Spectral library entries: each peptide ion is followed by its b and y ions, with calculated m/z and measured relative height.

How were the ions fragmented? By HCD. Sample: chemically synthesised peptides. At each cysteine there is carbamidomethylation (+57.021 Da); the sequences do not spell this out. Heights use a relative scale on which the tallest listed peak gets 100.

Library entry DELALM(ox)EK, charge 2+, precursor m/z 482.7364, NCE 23
  147.113  2 = y1
  245.077  100 = b2
  276.155  3 = y2
  358.161  29 = b3
  360.702  21 = y6²⁺
  423.191  13 = y3
  425.223  3 = y7²⁺
  429.198  15 = b4
  536.275  42 = y4
  542.282  2 = b5
  607.312  92 = y5
  720.396  93 = y6

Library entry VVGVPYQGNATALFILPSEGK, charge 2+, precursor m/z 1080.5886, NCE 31
  147.113  2 = y1
  199.144  27 = b2
  204.134  9 = y2
  256.166  67 = b3
  333.177  5 = y3
  355.234  7 = b4
  420.209  7 = y4
  517.262  100 = y5
  630.346  32 = y6
  743.430  13 = y7
  773.417  2 = y15²⁺
  890.498  17 = y8
  903.475  18 = y17²⁺
  1003.582  9 = y9
  1074.619  9 = y10
  1157.595  2 = b12
  1175.667  11 = y11
  1246.704  6 = y12
  1270.679  1 = b13
  1360.747  2 = y13
  1417.769  15 = y14
  1545.827  3 = y15
  1708.891  2 = y16
  1805.943  17 = y17

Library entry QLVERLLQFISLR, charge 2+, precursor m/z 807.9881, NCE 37
  175.119  100 = y1
  242.150  42 = b2
  288.203  13 = y2
  341.218  21 = b3
  375.235  18 = y3
  488.319  8 = y4
  490.798  13 = b8²⁺
  564.332  5 = b9²⁺
  573.361  53 = y9²⁺
  626.362  13 = b5
  635.388  24 = y5
  637.883  5 = y10²⁺
  687.417  5 = y11²⁺
  763.446  37 = y6
  852.530  8 = b7
  876.530  47 = y7
  980.589  29 = b8
  989.614  53 = y8
  1127.657  29 = b9
  1240.741  24 = b10
  1327.773  11 = b11
  1440.857  5 = b12

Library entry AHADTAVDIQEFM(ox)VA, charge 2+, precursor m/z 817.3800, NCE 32
  189.123  18 = y2
  209.103  31 = b2
  280.140  17 = b3
  333.664  2 = b7²⁺
  336.159  21 = y3
  391.177  12 = b8²⁺
  395.167  13 = b4
  447.719  25 = b9²⁺
  483.227  6 = y4
  496.215  15 = b5
  511.749  15 = b10²⁺
  567.252  47 = b6
  576.270  48 = b11²⁺
  649.804  4 = b12²⁺
  666.321  57 = b7
  781.348  100 = b8
  894.432  64 = b9
  1022.490  36 = b10
  1151.533  61 = b11
  1298.601  18 = b12
  1445.637  4 = b13

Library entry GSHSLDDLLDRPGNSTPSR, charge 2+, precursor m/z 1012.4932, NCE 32
  175.119  18 = y1
  282.120  9 = b3
  359.204  9 = y3
  369.152  9 = b4
  486.254  27 = y9²⁺
  597.263  27 = b6
  656.852  64 = y12²⁺
  712.290  18 = b7
  714.365  100 = y13²⁺
  815.401  55 = y8
  825.374  18 = b8
  833.395  9 = b16²⁺
  938.458  9 = b9
  940.466  9 = y17²⁺
  971.502  55 = y9
  1053.485  55 = b10
  1209.586  18 = b11

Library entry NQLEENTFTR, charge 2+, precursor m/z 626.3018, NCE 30
  175.119  6 = y1
  243.109  68 = b2
  276.167  6 = y2
  356.193  20 = b3
  423.235  7 = y3
  485.235  2 = b4
  524.283  10 = y4
  638.326  23 = y5
  767.368  40 = y6
  896.411  84 = y7
  1009.495  100 = y8

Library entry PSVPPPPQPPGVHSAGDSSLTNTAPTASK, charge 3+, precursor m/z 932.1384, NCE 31
  147.113  4 = y1
  185.092  41 = b2
  234.145  7 = y2
  284.160  19 = b3
  305.182  6 = y3
  381.213  12 = b4
  503.282  100 = y5
  574.320  34 = y6
  675.367  15 = y7
  789.410  15 = y8
  822.895  6 = y17²⁺
  890.458  22 = y9
  997.993  43 = y21²⁺
  1090.574  4 = y11
  1110.548  6 = y23²⁺
  1111.048  21 = b23²⁺
  1159.075  56 = y24²⁺
  1177.606  16 = y12
  1207.601  32 = y25²⁺
  1256.127  24 = y26²⁺
  1349.654  15 = y14
  1420.691  7 = y15
  1507.724  6 = y16

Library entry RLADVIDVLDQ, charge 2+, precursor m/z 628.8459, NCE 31
  147.076  48 = y1
  262.103  71 = y2
  334.708  6 = b6²⁺
  341.230  3 = b3
  375.187  12 = y3
  392.222  8 = b7²⁺
  441.756  3 = b8²⁺
  456.257  18 = b4
  474.256  2 = y4
  555.325  21 = b5
  668.409  18 = b6
  783.436  100 = b7
  882.504  57 = b8
  995.588  54 = b9
  1110.615  45 = b10

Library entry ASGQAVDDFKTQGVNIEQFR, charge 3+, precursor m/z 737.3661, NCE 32
  159.076  36 = b2
  175.119  16 = y1
  216.098  1 = b3
  322.187  11 = y2
  344.156  34 = b4
  415.194  18 = b5
  450.246  29 = y3
  579.289  44 = y4
  660.357  29 = y11²⁺
  692.373  25 = y5
  733.891  33 = y12²⁺
  744.316  1 = b8
  791.405  19 = y13²⁺
  806.416  72 = y6
  848.918  46 = y14²⁺
  898.452  32 = y15²⁺
  905.484  23 = y7
  933.971  41 = y16²⁺
  962.505  92 = y8
  998.000  2 = y17²⁺
  1018.490  3 = b19²⁺
  1026.511  11 = y18²⁺
  1070.027  2 = y19²⁺
  1090.564  50 = y9
  1120.527  2 = b11
  1191.612  100 = y10
  1319.707  17 = y11
  1466.775  4 = y12
  1581.802  2 = y13
  1696.829  3 = y14

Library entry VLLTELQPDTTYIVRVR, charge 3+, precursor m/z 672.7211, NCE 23
  213.160  42 = b2
  326.244  10 = b3
  427.292  4 = b4
  504.303  3 = y8²⁺
  556.334  5 = b5
  610.343  34 = y10²⁺
  669.418  3 = b6
  674.373  25 = y11²⁺
  730.915  37 = y12²⁺
  795.436  36 = y13²⁺
  797.477  3 = b7
  845.960  85 = y14²⁺
  902.502  100 = y15²⁺
  959.044  7 = y16²⁺

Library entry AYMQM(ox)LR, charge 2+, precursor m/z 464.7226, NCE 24
  175.119  7 = y1
  235.108  43 = b2
  288.203  6 = y2
  347.672  31 = y5²⁺
  366.148  3 = b3
  429.204  18 = y6²⁺
  435.238  13 = y3
  563.297  45 = y4
  694.337  100 = y5
  857.401  4 = y6

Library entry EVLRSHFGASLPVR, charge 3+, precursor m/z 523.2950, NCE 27
  175.119  8 = y1
  361.701  46 = b6²⁺
  371.240  46 = y3
  423.745  23 = y8²⁺
  435.235  38 = b7²⁺
  463.746  38 = b8²⁺
  484.324  15 = y4
  499.264  38 = b9²⁺
  542.780  15 = b10²⁺
  571.356  46 = y5
  599.322  8 = b11²⁺
  642.393  23 = y6
  670.383  46 = y12²⁺
  699.415  100 = y7
  722.394  77 = b6
  846.483  23 = y8